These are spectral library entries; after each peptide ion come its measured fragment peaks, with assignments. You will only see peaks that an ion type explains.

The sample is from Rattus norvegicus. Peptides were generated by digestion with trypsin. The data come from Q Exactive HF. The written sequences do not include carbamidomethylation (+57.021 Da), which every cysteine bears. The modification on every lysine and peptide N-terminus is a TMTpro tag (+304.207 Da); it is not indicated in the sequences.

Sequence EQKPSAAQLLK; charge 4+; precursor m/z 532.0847
157.097 2 internal PS-CO
167.081 7 internal PS-H2O
185.092 3 internal PS
200.103 3 internal AQ
238.119 6 internal PSA-H2O
256.129 4 internal PSA
305.214 9 intact tag
327.166 3 internal PSAA
434.257 6 b1
451.320 58 y1
455.225 4 internal PSAAQ
488.807 3 b3-H2O²⁺
562.316 7 b2
564.404 46 y2
677.488 16 y3
787.534 2 y4-H2O
788.520 4 y4-NH3
805.546 2 y4
966.623 12 a3
994.617 100 b3
1150.708 3 a5
1160.692 15 b5-H2O
1178.702 18 b5
1221.744 12 a6
1231.728 5 b6-H2O
1249.740 38 b6
1292.782 8 a7
1320.777 44 b7
1420.840 13 a8
1448.835 51 b8
1533.932 2 a9
1561.920 6 b9
Conf.: very high

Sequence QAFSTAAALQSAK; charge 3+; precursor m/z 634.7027
120.081 61 imm. F
305.215 56 intact tag
451.320 100 y1
522.357 34 y2
609.389 61 y3
651.379 20 b3
737.450 28 y4
821.448 48 b5-H2O
892.485 80 b6-H2O
981.534 24 b7
1052.570 38 b8
Conf.: very high

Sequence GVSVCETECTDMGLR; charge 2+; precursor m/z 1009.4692
158.092 1 y1-NH3
175.119 6 y1
305.214 2 intact tag
328.198 1 y3-NH3
345.224 2 y3
362.236 6 b1
377.113 1 internal CTD
433.309 3 a2
459.238 1 y4-NH3
461.304 7 b2
476.265 28 y4
548.337 6 b3
591.292 2 y5
619.410 2 a4
629.395 1 b4-H2O
647.405 5 b4
692.339 2 y6
779.440 1 a5
807.436 3 b5
852.370 6 y7
936.478 5 b6
981.412 2 y8
1019.514 1 b7-H2O
1037.526 3 b7
1082.461 7 y9
1148.557 2 b8-H2O
1166.568 4 b8
1211.504 3 y10
1371.535 9 y11
1470.601 4 y12
1542.673 6 b11
1557.634 10 y13
1656.703 3 y14
2017.930 100 precursor
Conf.: very high

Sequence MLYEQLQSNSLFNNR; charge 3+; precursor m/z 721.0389
120.081 14 imm. F
136.076 55 imm. Y
175.119 16 y1
202.082 5 internal SN
214.155 4 internal QL-CO
240.098 11 internal EQ-H2O
242.150 8 internal QL
258.108 5 internal EQ
272.135 5 y2-NH3
289.114 4 internal SNS
289.162 7 y2
293.113 11 internal YE
305.215 9 intact tag
386.178 5 y3-NH3
403.205 13 y3
408.260 5 a1
436.255 38 b1
521.347 7 a2
533.247 6 y4-NH3
549.339 94 b2
550.274 32 y4
663.358 20 y5
684.408 12 a3
712.403 100 b3
750.390 29 y6
813.450 9 a4
841.445 80 b4
847.405 7 y7-NH3
864.432 33 y7
933.454 5 y8-H2O
934.438 16 y8-NH3
941.509 10 a5
951.464 87 y8
969.503 76 b5
1061.513 15 y9-H2O
1062.497 26 y9-NH3
1079.524 56 y9
1082.588 17 b6
1175.582 6 y10-NH3
1192.608 20 y10
1210.648 4 b7
1320.663 3 y11
Conf.: very high

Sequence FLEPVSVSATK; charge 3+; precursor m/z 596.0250
159.076 2 internal SA
159.113 6 internal VS-CO
169.097 1 internal VS-H2O
169.134 7 internal PV-CO
187.108 4 internal VS
197.128 3 internal PV
256.130 4 internal SVS-H2O
266.150 16 internal PVS-H2O
274.140 2 internal SVS
284.161 5 internal PVS
305.214 4 intact tag
424.288 2 a1
451.320 17 y1
452.283 12 b1
534.357 2 y2-H2O
537.373 1 a2
552.368 25 y2
565.367 16 b2
605.394 5 y3-H2O
623.405 13 y3
666.415 7 a3
676.399 1 b3-H2O
692.426 8 y4-H2O
694.410 100 b3
710.437 21 y4
791.460 7 b4
809.505 3 y5
862.535 4 a5
878.526 2 y6-H2O
890.531 13 b5
896.537 4 y6
959.552 17 b6-H2O
977.562 8 b6
Conf.: very high

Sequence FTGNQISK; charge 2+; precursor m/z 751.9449
305.214 8 intact tag
401.178 1 internal TGNQ
424.288 5 a1
451.320 11 y1
452.283 15 b1
538.352 19 y2
553.331 7 b2
610.352 4 b3
651.436 9 y3
696.401 2 a4
724.394 10 b4
742.938 3 precursor-H2O²⁺
762.468 2 y4-NH3
779.495 5 y4
824.459 5 a5
852.453 22 b5
893.539 3 y5
937.542 4 a6
950.559 8 y6
965.537 17 b6
1034.568 1 b7-H2O
1052.566 8 b7
1502.882 100 precursor
Conf.: very high